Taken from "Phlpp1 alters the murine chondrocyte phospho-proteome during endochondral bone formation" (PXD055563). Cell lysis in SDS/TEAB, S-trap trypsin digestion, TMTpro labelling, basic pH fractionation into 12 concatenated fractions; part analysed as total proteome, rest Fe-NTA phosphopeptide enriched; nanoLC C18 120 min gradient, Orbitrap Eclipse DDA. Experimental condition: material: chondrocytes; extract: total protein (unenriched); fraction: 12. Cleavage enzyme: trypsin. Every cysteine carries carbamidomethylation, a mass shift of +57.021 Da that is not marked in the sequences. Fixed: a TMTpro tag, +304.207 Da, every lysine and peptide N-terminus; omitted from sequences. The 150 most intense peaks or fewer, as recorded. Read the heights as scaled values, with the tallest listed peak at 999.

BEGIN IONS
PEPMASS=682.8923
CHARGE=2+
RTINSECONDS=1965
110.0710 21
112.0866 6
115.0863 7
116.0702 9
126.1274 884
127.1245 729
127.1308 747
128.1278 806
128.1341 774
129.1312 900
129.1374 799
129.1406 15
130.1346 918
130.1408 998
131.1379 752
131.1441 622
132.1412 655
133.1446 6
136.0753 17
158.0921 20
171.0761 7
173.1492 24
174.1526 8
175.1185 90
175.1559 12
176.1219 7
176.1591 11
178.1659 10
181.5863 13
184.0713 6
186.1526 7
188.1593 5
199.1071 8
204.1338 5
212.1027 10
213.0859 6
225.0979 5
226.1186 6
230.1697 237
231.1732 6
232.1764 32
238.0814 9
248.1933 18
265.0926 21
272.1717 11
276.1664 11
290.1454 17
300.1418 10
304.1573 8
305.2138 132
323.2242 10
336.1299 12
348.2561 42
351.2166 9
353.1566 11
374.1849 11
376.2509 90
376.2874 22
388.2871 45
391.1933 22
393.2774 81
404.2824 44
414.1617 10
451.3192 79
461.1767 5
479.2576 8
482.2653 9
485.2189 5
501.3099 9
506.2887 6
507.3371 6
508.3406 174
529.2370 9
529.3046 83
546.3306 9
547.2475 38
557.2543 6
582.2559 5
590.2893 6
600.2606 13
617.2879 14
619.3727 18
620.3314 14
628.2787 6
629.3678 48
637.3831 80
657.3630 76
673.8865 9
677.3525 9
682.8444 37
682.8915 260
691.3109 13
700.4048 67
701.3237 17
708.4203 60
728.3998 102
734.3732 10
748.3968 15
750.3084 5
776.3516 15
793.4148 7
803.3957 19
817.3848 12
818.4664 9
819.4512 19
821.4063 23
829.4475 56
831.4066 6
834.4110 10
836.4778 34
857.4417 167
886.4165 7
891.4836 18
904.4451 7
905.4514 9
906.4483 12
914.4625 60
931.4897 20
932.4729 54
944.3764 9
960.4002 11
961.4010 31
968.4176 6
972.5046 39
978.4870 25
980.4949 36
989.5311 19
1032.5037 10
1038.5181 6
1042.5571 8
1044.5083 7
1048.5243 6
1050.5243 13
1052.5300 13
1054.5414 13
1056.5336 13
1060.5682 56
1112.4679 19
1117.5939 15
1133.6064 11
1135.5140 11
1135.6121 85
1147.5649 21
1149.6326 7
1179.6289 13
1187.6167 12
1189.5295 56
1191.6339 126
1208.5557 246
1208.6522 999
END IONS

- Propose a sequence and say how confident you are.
    AH[Oxidation]QAEGK, 90%

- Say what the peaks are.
  y1 (451.3192); y2 (508.3406); y3 (637.3831); y4 (708.4203); y5 (836.4778); y6 (989.5311); b1 (376.2509); b2 (529.3046); b3 (657.3630); b4 (728.3998); b5 (857.4417); b6 (914.4625); y3-H2O (619.3727); y5-H2O (818.4664); y5-NH3 (819.4512); y6-NH3 (972.5046); a1 (348.2561); a2 (501.3099); a3 (629.3678); a4 (700.4048); a5 (829.4475); prec-H2O++ (673.8865); prec++ (682.8915); H[Oxidation]QA internal (353.1566); imm. H (110.0710); whole tag (305.2138); reporter (126.1274); reporter (127.1245); reporter (127.1308); reporter (128.1278); reporter (128.1341); reporter (129.1312); reporter (129.1374); reporter (129.1406); reporter (130.1346); reporter (130.1408); reporter (131.1379); reporter (131.1441); reporter (132.1412); reporter (133.1446)

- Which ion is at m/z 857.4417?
  What appears at m/z 857.4417 is b5, namely the first 5 residues (AHQAE), charge 1+.

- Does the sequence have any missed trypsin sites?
  No missed sites.

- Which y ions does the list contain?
  y1, y2, y3, y4, y5 and y6.

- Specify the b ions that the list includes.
  b1, b2, b3, b4, b5 and b6.